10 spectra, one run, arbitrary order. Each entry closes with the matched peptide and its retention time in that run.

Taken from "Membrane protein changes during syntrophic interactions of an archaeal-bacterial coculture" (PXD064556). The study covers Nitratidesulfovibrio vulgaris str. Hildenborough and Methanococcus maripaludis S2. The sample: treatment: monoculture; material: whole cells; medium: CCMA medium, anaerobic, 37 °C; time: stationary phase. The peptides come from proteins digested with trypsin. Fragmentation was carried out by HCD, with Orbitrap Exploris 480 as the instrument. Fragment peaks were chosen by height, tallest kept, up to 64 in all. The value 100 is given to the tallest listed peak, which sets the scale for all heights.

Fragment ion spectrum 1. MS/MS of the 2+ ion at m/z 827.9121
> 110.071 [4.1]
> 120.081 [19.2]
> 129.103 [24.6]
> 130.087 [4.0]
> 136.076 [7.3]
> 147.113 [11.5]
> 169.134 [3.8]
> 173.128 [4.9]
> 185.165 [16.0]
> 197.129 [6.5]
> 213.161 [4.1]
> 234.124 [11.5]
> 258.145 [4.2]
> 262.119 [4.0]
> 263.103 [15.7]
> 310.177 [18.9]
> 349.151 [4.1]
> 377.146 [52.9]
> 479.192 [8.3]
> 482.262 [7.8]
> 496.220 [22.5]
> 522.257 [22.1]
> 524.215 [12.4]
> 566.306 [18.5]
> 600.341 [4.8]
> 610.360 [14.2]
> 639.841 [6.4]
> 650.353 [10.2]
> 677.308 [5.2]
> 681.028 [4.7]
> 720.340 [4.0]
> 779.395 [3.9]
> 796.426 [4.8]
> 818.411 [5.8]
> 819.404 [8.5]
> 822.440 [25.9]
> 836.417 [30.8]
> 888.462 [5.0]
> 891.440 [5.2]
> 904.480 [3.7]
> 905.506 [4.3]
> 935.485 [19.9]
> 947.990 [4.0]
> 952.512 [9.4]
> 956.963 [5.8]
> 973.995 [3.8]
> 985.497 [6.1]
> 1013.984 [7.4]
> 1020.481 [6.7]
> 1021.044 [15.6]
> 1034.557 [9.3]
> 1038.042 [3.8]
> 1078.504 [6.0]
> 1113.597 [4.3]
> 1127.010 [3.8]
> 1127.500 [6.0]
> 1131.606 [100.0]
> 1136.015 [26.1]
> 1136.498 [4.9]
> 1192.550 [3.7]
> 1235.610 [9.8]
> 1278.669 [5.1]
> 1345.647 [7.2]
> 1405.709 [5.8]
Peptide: FDNFPVVGEKPDYK (0.99)
Ion assignments:
| m/z | ion |
|---|---|
| 147.113 | y(1) |
| 310.177 | y(2) |
| 522.257 | y(4) |
| 650.353 | y(5) |
| 779.395 | y(6) |
| 836.417 | y(7) |
| 935.485 | y(8) |
| 1034.557 | y(9) |
| 1131.606 | y(10) |
| 566.306 | y(10) 2+ |
| 1278.669 | y(11) |
| 639.841 | y(11) 2+ |
| 263.103 | b(2) |
| 377.146 | b(3) |
| 524.215 | b(4) |
| 720.340 | b(6) |
| 819.404 | b(7) |
| 1345.647 | b(12) |
| 129.103 | y(1)-H2O |
| 130.087 | y(1)-NH3 |
| 818.411 | y(7)-H2O |
| 1113.597 | y(10)-H2O |
| 349.151 | a(3) |
| 496.220 | a(4) |
| 169.134 | int. PV-CO |
| 197.129 | int. PV |
| 234.124 | int. NF-CO |
| 258.145 | int. EK |
| 262.119 | int. NF |
| 482.262 | int. PVVGE |
| 610.360 | int. PVVGEK |
| 120.081 | immonium F |
| 136.076 | immonium Y |
Elution time: 25.5 minutes

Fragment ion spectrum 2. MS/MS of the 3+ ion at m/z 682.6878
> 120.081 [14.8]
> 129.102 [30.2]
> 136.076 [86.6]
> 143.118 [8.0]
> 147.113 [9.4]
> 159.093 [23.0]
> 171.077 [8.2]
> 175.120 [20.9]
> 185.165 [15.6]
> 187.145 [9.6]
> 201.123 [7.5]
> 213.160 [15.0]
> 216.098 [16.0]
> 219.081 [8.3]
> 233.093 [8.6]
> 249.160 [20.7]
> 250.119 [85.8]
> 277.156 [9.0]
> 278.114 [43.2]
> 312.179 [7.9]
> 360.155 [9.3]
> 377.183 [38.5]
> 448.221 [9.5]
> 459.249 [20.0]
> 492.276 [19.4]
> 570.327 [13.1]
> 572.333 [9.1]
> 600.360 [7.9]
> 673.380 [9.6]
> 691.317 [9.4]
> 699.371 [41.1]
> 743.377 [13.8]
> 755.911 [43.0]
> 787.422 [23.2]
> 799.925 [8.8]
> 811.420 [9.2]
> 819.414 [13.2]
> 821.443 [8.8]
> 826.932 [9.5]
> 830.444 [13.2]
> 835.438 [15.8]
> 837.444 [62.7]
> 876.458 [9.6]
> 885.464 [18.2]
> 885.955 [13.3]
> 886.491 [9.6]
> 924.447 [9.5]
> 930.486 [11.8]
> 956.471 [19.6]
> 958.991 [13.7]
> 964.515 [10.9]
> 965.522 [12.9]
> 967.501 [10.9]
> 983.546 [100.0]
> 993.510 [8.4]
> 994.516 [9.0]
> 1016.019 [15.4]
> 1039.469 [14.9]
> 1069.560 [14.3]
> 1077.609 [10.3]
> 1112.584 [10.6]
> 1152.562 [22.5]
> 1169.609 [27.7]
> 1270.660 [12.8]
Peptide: NYVALTNTGEPVNTIFHR (0.99)
Ion assignments:
| m/z | ion |
|---|---|
| 175.120 | y(1) |
| 312.179 | y(2) |
| 459.249 | y(3) |
| 572.333 | y(4) |
| 673.380 | y(5) |
| 787.422 | y(6) |
| 886.491 | y(7) |
| 983.546 | y(8) |
| 492.276 | y(8) 2+ |
| 1112.584 | y(9) |
| 1169.609 | y(10) |
| 1270.660 | y(11) |
| 743.377 | y(13) 2+ |
| 799.925 | y(14) 2+ |
| 835.438 | y(15) 2+ |
| 278.114 | b(2) |
| 377.183 | b(3) |
| 448.221 | b(4) |
| 826.932 | y(15)-NH3 2+ |
| 876.458 | y(16)-NH3 2+ |
| 360.155 | b(3)-NH3 |
| 250.119 | a(2) |
| 216.098 | int. TN |
| 120.081 | immonium F |
| 136.076 | immonium Y |
Elution time: 29.6 minutes

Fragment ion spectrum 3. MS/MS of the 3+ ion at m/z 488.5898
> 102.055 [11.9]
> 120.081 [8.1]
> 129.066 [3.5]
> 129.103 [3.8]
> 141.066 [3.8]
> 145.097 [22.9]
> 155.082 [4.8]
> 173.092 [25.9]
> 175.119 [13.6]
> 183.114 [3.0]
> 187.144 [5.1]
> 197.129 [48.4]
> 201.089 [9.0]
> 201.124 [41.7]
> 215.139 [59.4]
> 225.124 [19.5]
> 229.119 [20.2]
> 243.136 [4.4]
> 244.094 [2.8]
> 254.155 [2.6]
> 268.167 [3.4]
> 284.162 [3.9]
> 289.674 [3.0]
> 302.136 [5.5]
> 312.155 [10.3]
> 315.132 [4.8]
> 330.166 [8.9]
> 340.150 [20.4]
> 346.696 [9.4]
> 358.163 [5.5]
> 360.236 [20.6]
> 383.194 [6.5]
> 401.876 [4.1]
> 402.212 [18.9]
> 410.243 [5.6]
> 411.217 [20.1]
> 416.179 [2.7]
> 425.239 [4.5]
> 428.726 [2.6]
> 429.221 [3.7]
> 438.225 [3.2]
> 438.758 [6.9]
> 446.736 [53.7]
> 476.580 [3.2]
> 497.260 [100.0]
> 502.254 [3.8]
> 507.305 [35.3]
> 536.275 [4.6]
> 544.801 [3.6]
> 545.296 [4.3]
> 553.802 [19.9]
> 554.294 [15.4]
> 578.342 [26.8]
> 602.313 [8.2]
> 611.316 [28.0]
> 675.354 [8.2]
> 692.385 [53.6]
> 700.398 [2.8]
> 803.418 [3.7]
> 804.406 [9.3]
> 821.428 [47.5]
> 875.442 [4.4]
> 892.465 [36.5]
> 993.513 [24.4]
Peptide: ELDLTAENAFGKR (0.99)
Ion assignments:
| m/z | ion |
|---|---|
| 175.119 | y(1) |
| 360.236 | y(3) |
| 507.305 | y(4) |
| 254.155 | y(4) 2+ |
| 578.342 | y(5) |
| 289.674 | y(5) 2+ |
| 692.385 | y(6) |
| 346.696 | y(6) 2+ |
| 821.428 | y(7) |
| 411.217 | y(7) 2+ |
| 892.465 | y(8) |
| 446.736 | y(8) 2+ |
| 993.513 | y(9) |
| 497.260 | y(9) 2+ |
| 553.802 | y(10) 2+ |
| 611.316 | y(11) 2+ |
| 243.136 | b(2) |
| 358.163 | b(3) |
| 675.354 | y(6)-NH3 |
| 803.418 | y(7)-H2O |
| 804.406 | y(7)-NH3 |
| 402.212 | y(7)-H2O 2+ |
| 875.442 | y(8)-NH3 |
| 438.225 | y(8)-NH3 2+ |
| 544.801 | y(10)-H2O 2+ |
| 602.313 | y(11)-H2O 2+ |
| 225.124 | b(2)-H2O |
| 340.150 | b(3)-H2O |
| 102.055 | a(1) |
| 215.139 | a(2) |
| 330.166 | a(3) |
| 145.097 | int. TA-CO |
| 155.082 | int. TA-H2O |
| 173.092 | int. TA |
| 201.089 | int. AE |
| 201.124 | int. LD-CO |
| 229.119 | int. LD |
| 244.094 | int. EN |
| 302.136 | int. TAE |
| 315.132 | int. AEN |
| 416.179 | int. TAEN |
| 120.081 | immonium F |
Elution time: 25.4 minutes

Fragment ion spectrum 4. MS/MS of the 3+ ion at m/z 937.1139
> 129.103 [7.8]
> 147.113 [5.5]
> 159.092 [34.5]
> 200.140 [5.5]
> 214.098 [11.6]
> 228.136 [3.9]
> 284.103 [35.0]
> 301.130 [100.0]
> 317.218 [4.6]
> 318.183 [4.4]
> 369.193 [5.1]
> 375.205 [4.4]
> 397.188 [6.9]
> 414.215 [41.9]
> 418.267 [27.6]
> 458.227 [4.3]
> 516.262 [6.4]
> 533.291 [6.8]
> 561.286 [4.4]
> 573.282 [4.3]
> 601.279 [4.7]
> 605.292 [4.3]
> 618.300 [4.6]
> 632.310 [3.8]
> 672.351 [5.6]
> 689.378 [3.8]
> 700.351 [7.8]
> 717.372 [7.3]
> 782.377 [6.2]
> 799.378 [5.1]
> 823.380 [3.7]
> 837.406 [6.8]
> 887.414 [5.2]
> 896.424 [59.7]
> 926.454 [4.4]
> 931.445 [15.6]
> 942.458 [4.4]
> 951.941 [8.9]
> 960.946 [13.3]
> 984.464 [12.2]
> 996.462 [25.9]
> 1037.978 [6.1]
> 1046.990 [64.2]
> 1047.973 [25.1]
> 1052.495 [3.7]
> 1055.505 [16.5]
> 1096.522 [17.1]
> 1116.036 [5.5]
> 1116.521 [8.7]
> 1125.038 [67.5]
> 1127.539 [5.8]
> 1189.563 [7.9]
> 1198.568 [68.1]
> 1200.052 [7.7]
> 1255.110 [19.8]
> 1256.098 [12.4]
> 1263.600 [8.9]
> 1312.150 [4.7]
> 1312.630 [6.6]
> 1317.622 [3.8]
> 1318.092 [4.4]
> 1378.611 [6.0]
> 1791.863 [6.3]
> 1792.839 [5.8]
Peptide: WNIFGVTAEPMGKDHAASGGSYDTGIK (0.99)
Ion assignments:
| m/z | ion |
|---|---|
| 147.113 | y(1) |
| 317.218 | y(3) |
| 418.267 | y(4) |
| 533.291 | y(5) |
| 984.464 | y(10) |
| 1055.505 | y(11) |
| 1263.600 | y(13) |
| 632.310 | y(13) 2+ |
| 1378.611 | y(14) |
| 782.377 | y(16) 2+ |
| 896.424 | y(18) 2+ |
| 960.946 | y(19) 2+ |
| 996.462 | y(20) 2+ |
| 1046.990 | y(21) 2+ |
| 1096.522 | y(22) 2+ |
| 1125.038 | y(23) 2+ |
| 1198.568 | y(24) 2+ |
| 799.378 | y(24) 3+ |
| 1255.110 | y(25) 2+ |
| 301.130 | b(2) |
| 414.215 | b(3) |
| 561.286 | b(4) |
| 618.300 | b(5) |
| 717.372 | b(6) |
| 129.103 | y(1)-H2O |
| 516.262 | y(5)-NH3 |
| 823.380 | y(8)-NH3 |
| 887.414 | y(18)-H2O 2+ |
| 951.941 | y(19)-H2O 2+ |
| 1037.978 | y(21)-H2O 2+ |
| 1116.036 | y(23)-H2O 2+ |
| 1116.521 | y(23)-NH3 2+ |
| 1189.563 | y(24)-H2O 2+ |
| 284.103 | b(2)-NH3 |
| 397.188 | b(3)-NH3 |
| 601.279 | b(5)-NH3 |
| 700.351 | b(6)-NH3 |
| 689.378 | a(6) |
| 931.445 | parent-NH3 3+ |
| 200.140 | int. NI-CO |
| 228.136 | int. NI |
| 318.183 | int. IFG |
| 375.205 | int. NIF |
| 159.092 | immonium W |
Elution time: 31.9 minutes

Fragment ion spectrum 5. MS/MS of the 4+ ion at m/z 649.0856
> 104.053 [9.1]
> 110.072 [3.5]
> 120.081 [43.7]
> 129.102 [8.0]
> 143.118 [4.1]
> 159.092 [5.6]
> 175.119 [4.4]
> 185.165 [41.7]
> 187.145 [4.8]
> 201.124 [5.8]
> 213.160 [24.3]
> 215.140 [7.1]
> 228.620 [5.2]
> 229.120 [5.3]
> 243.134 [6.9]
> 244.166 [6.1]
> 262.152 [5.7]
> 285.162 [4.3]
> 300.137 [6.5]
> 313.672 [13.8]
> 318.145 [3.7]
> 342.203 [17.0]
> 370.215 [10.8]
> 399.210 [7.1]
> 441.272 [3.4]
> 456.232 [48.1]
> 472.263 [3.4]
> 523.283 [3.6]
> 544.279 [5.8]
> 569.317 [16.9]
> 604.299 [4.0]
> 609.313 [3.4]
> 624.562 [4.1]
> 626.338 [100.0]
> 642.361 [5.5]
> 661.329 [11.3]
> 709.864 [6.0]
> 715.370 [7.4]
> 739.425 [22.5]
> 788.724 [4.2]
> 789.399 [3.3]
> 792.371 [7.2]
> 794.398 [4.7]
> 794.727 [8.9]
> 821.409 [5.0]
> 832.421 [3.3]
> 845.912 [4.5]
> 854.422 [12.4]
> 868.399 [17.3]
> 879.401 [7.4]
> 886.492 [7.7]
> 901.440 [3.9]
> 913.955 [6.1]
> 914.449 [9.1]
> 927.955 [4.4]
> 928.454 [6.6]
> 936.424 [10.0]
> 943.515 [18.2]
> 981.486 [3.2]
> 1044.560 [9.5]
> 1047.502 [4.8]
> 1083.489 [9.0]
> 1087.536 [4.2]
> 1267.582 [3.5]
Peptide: VLEVSKKENFEDMTGFIGIGHSR (0.99)
Ion assignments:
| m/z | ion |
|---|---|
| 175.119 | y(1) |
| 262.152 | y(2) |
| 399.210 | y(3) |
| 456.232 | y(4) |
| 228.620 | y(4) 2+ |
| 569.317 | y(5) |
| 285.162 | y(5) 2+ |
| 626.338 | y(6) |
| 313.672 | y(6) 2+ |
| 739.425 | y(7) |
| 370.215 | y(7) 2+ |
| 886.492 | y(8) |
| 943.515 | y(9) |
| 472.263 | y(9) 2+ |
| 1044.560 | y(10) |
| 794.398 | y(21) 3+ |
| 213.160 | b(2) |
| 342.203 | b(3) |
| 441.272 | b(4) |
| 709.864 | b(12) 2+ |
| 854.422 | b(15) 2+ |
| 927.955 | b(16) 2+ |
| 609.313 | y(6)-NH3 |
| 845.912 | b(15)-NH3 2+ |
| 185.165 | a(2) |
| 201.124 | int. EV-CO |
| 215.140 | int. LE-CO |
| 229.120 | int. EV |
| 243.134 | int. LE |
| 104.053 | immonium M |
| 110.072 | immonium H |
| 120.081 | immonium F |
| 794.727 | y(21) 3+ isotope |
| 928.454 | b(16) 2+ isotope |
Elution time: 29.2 minutes

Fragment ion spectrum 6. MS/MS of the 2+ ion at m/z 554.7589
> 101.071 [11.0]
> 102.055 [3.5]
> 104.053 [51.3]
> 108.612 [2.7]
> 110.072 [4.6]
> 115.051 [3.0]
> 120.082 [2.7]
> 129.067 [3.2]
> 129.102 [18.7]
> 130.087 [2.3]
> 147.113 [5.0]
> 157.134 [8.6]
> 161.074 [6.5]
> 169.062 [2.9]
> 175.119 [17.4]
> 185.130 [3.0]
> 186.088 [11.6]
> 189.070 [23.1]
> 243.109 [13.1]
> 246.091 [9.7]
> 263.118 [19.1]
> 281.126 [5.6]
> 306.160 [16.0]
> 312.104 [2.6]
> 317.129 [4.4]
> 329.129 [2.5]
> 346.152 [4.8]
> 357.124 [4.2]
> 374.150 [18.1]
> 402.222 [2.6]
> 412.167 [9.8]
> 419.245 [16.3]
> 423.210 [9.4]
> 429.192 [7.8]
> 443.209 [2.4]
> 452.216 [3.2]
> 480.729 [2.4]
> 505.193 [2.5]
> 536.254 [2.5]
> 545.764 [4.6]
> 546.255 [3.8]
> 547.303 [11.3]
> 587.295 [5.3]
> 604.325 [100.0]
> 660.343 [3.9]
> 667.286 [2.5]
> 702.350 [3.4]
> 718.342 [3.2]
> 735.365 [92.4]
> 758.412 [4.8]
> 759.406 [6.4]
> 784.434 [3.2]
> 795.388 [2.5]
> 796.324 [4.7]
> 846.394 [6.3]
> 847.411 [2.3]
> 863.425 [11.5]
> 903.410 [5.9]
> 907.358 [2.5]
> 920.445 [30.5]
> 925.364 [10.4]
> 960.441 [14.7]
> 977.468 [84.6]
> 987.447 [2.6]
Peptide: MGGQMGQIMR (0.99)
Ion assignments:
| m/z | ion |
|---|---|
| 175.119 | y(1) |
| 306.160 | y(2) |
| 419.245 | y(3) |
| 547.303 | y(4) |
| 604.325 | y(5) |
| 735.365 | y(6) |
| 863.425 | y(7) |
| 920.445 | y(8) |
| 977.468 | y(9) |
| 189.070 | b(2) |
| 246.091 | b(3) |
| 374.150 | b(4) |
| 505.193 | b(5) |
| 402.222 | y(3)-NH3 |
| 587.295 | y(5)-NH3 |
| 718.342 | y(6)-NH3 |
| 846.394 | y(7)-NH3 |
| 452.216 | y(8)-NH3 2+ |
| 960.441 | y(9)-NH3 |
| 480.729 | y(9)-NH3 2+ |
| 357.124 | b(4)-NH3 |
| 161.074 | a(2) |
| 115.051 | int. GG |
| 186.088 | int. GQ |
| 243.109 | int. GGQ |
| 317.129 | int. GQM |
| 101.071 | immonium Q |
| 104.053 | immonium M |
Elution time: 20.4 minutes

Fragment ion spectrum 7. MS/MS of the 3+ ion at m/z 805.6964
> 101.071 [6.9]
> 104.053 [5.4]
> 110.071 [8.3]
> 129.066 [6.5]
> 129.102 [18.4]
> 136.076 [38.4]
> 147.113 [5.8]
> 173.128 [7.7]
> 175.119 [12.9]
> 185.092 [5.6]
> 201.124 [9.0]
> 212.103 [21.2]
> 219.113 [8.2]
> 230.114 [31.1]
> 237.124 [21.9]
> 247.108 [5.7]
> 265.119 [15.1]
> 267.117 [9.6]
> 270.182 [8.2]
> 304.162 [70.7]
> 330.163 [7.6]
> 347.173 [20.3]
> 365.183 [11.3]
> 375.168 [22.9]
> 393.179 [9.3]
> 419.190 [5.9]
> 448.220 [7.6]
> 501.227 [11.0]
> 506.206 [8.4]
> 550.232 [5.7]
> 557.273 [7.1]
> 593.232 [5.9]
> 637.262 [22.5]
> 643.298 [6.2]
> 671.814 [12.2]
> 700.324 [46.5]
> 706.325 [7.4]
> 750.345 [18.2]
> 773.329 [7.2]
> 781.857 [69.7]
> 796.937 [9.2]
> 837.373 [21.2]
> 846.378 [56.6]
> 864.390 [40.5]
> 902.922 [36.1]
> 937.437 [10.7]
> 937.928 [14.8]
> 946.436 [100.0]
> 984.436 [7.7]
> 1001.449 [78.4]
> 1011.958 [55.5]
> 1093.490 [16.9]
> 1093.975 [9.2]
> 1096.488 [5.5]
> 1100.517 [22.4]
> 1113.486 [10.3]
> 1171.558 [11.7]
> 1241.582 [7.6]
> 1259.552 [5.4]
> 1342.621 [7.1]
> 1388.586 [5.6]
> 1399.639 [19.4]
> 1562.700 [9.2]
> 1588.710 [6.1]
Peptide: GATYMSLEYGGNAVHNLSMDER (0.99)
Ion assignments:
| m/z | ion |
|---|---|
| 175.119 | y(1) |
| 304.162 | y(2) |
| 419.190 | y(3) |
| 550.232 | y(4) |
| 637.262 | y(5) |
| 750.345 | y(6) |
| 864.390 | y(7) |
| 1001.449 | y(8) |
| 501.227 | y(8) 2+ |
| 1100.517 | y(9) |
| 1171.558 | y(10) |
| 643.298 | y(11) 2+ |
| 1342.621 | y(12) |
| 671.814 | y(12) 2+ |
| 1399.639 | y(13) |
| 700.324 | y(13) 2+ |
| 1562.700 | y(14) |
| 781.857 | y(14) 2+ |
| 846.378 | y(15) 2+ |
| 902.922 | y(16) 2+ |
| 946.436 | y(17) 2+ |
| 1011.958 | y(18) 2+ |
| 1093.490 | y(19) 2+ |
| 129.066 | b(2) |
| 230.114 | b(3) |
| 393.179 | b(4) |
| 837.373 | y(15)-H2O 2+ |
| 937.437 | y(17)-H2O 2+ |
| 937.928 | y(17)-NH3 2+ |
| 212.103 | b(3)-H2O |
| 375.168 | b(4)-H2O |
| 506.206 | b(5)-H2O |
| 706.325 | b(7)-H2O |
| 101.071 | a(2) |
| 365.183 | a(4) |
| 173.128 | int. SL-CO |
| 201.124 | int. SL |
| 237.124 | int. TY-CO |
| 247.108 | int. TY-H2O |
| 265.119 | int. TY |
| 104.053 | immonium M |
| 110.071 | immonium H |
| 136.076 | immonium Y |
Further peaks fit a co-eluting peptide: IGVVKEFMDVTDEK/2 at m/z 805.41, with y(1) 147.113, b(3) 270.182, y(8) 984.436, y(9) 1113.486, y(10) 1241.582
Elution time: 29.8 minutes

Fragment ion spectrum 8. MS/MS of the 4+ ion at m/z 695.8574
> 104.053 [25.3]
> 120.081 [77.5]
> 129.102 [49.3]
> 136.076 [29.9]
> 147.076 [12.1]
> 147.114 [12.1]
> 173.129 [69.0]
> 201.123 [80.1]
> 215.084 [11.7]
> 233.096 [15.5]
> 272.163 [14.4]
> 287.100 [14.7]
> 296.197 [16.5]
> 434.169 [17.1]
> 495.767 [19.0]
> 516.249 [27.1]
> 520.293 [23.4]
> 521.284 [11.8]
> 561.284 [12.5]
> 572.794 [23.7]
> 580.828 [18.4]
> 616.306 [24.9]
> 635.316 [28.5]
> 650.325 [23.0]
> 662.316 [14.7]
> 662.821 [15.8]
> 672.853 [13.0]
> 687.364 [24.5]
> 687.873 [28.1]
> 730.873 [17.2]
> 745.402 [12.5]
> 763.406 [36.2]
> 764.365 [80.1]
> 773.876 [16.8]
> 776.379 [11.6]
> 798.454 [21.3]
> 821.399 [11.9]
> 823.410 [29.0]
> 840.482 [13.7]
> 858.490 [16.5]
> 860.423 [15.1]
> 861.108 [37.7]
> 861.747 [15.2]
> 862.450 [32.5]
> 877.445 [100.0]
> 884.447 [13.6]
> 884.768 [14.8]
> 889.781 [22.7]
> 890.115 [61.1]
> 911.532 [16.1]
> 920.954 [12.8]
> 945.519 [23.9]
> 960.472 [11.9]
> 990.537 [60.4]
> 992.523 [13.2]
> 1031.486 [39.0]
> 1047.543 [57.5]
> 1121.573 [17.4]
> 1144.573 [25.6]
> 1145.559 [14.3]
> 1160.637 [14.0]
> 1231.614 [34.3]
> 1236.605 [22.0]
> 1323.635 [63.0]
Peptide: ISIAIRADAFGNDISDMLIEDMNKK (0.99)
Ion assignments:
| m/z | ion |
|---|---|
| 147.114 | y(1) |
| 520.293 | y(4) |
| 635.316 | y(5) |
| 764.365 | y(6) |
| 877.445 | y(7) |
| 990.537 | y(8) |
| 495.767 | y(8) 2+ |
| 1121.573 | y(9) |
| 561.284 | y(9) 2+ |
| 1236.605 | y(10) |
| 1323.635 | y(11) |
| 662.316 | y(11) 2+ |
| 776.379 | y(13) 2+ |
| 889.781 | y(24) 3+ |
| 201.123 | b(2) |
| 911.532 | b(9) |
| 672.853 | b(13) 2+ |
| 129.102 | y(1)-H2O |
| 860.423 | y(7)-NH3 |
| 296.197 | b(3)-H2O |
| 521.284 | b(10)-NH3 2+ |
| 173.129 | a(2) |
| 272.163 | int. SIA |
| 287.100 | int. GND |
| 434.169 | int. FGND |
| 104.053 | immonium M |
| 120.081 | immonium F |
| 662.821 | y(11) 2+ isotope |
| 890.115 | y(24) 3+ isotope |
Elution time: 44.4 minutes

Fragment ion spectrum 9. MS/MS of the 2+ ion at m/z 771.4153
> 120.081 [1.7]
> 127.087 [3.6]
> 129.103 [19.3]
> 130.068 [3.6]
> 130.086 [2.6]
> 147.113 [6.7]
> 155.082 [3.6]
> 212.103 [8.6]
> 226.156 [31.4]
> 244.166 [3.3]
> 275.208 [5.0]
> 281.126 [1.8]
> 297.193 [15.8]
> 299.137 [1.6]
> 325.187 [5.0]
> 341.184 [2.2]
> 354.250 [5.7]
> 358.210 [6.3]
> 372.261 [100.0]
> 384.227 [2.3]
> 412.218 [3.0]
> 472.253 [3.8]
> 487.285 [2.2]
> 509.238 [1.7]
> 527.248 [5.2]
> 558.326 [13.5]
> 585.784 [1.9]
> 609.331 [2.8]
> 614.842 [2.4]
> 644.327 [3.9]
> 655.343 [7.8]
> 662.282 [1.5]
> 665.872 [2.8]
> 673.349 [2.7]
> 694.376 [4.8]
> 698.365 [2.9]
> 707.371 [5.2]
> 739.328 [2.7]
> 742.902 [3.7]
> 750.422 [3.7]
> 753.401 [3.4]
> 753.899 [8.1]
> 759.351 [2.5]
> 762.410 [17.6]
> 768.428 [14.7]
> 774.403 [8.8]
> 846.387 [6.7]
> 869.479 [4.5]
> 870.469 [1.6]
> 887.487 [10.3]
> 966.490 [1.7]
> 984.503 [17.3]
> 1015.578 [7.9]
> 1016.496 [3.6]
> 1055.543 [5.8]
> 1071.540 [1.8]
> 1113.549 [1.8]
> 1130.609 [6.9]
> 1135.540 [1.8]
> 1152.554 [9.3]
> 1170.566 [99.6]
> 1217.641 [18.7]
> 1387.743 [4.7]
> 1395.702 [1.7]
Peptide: GPGLSDKITDADPKK (0.99)
Ion assignments:
| m/z | ion |
|---|---|
| 147.113 | y(1) |
| 275.208 | y(2) |
| 372.261 | y(3) |
| 487.285 | y(4) |
| 558.326 | y(5) |
| 673.349 | y(6) |
| 774.403 | y(7) |
| 887.487 | y(8) |
| 1015.578 | y(9) |
| 1130.609 | y(10) |
| 1217.641 | y(11) |
| 609.331 | y(11) 2+ |
| 665.872 | y(12) 2+ |
| 1387.743 | y(13) |
| 694.376 | y(13) 2+ |
| 742.902 | y(14) 2+ |
| 155.082 | b(2) |
| 212.103 | b(3) |
| 325.187 | b(4) |
| 412.218 | b(5) |
| 527.248 | b(6) |
| 655.343 | b(7) |
| 768.428 | b(8) |
| 869.479 | b(9) |
| 984.503 | b(10) |
| 1055.543 | b(11) |
| 1170.566 | b(12) |
| 585.784 | b(12) 2+ |
| 1395.702 | b(14) |
| 698.365 | b(14) 2+ |
| 129.103 | y(1)-H2O |
| 130.086 | y(1)-NH3 |
| 354.250 | y(3)-H2O |
| 870.469 | y(8)-NH3 |
| 509.238 | b(6)-H2O |
| 750.422 | b(8)-H2O |
| 966.490 | b(10)-H2O |
| 1152.554 | b(12)-H2O |
| 127.087 | a(2) |
| 297.193 | a(4) |
| 384.227 | a(5) |
| 762.410 | parent-H2O 2+ |
| 226.156 | int. PK |
| 341.184 | int. DPK |
Elution time: 13.1 minutes

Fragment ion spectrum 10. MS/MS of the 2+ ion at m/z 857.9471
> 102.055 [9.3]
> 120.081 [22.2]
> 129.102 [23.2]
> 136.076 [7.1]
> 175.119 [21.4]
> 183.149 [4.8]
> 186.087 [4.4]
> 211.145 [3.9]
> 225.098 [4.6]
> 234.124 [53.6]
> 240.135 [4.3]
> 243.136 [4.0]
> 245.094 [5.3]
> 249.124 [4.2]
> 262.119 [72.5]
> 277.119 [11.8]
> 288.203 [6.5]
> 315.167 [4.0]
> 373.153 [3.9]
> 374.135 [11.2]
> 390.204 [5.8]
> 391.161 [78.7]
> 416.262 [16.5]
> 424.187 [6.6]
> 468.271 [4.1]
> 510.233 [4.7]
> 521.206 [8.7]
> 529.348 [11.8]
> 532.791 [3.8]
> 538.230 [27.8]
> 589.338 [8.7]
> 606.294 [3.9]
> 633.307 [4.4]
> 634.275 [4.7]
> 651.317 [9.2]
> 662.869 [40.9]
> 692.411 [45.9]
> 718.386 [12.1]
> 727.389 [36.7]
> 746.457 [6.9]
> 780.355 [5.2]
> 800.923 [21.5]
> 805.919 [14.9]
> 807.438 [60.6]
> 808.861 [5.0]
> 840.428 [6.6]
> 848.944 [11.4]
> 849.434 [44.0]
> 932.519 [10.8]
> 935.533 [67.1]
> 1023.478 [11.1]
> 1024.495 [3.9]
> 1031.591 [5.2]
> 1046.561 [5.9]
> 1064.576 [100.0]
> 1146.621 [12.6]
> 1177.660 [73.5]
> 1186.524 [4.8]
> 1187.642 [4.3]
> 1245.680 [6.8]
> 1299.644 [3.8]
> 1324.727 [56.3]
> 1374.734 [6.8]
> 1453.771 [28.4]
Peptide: NFEFLEKDYIQIR (0.99)
Ion assignments:
| m/z | ion |
|---|---|
| 175.119 | y(1) |
| 288.203 | y(2) |
| 416.262 | y(3) |
| 529.348 | y(4) |
| 692.411 | y(5) |
| 807.438 | y(6) |
| 935.533 | y(7) |
| 468.271 | y(7) 2+ |
| 1064.576 | y(8) |
| 532.791 | y(8) 2+ |
| 1177.660 | y(9) |
| 589.338 | y(9) 2+ |
| 1324.727 | y(10) |
| 662.869 | y(10) 2+ |
| 1453.771 | y(11) |
| 727.389 | y(11) 2+ |
| 800.923 | y(12) 2+ |
| 262.119 | b(2) |
| 391.161 | b(3) |
| 538.230 | b(4) |
| 651.317 | b(5) |
| 780.355 | b(6) |
| 1023.478 | b(8) |
| 1046.561 | y(8)-H2O |
| 718.386 | y(11)-H2O 2+ |
| 245.094 | b(2)-NH3 |
| 373.153 | b(3)-H2O |
| 374.135 | b(3)-NH3 |
| 521.206 | b(4)-NH3 |
| 633.307 | b(5)-H2O |
| 234.124 | a(2) |
| 510.233 | a(4) |
| 848.944 | parent-H2O 2+ |
| 849.434 | parent-NH3 2+ |
| 243.136 | int. LE |
| 249.124 | int. FE-CO |
| 277.119 | int. FE |
| 390.204 | int. EFL |
| 424.187 | int. FEF |
| 102.055 | immonium E |
| 120.081 | immonium F |
| 136.076 | immonium Y |
Further peaks fit a co-eluting peptide: DGGIEVDVGEPIVVYR/2 at m/z 858.94, with y(6) 746.457, y(8) 932.519, y(9) 1031.591, y(10) 1146.621, y(11) 1245.680, y(12) 1374.734
Elution time: 34.7 minutes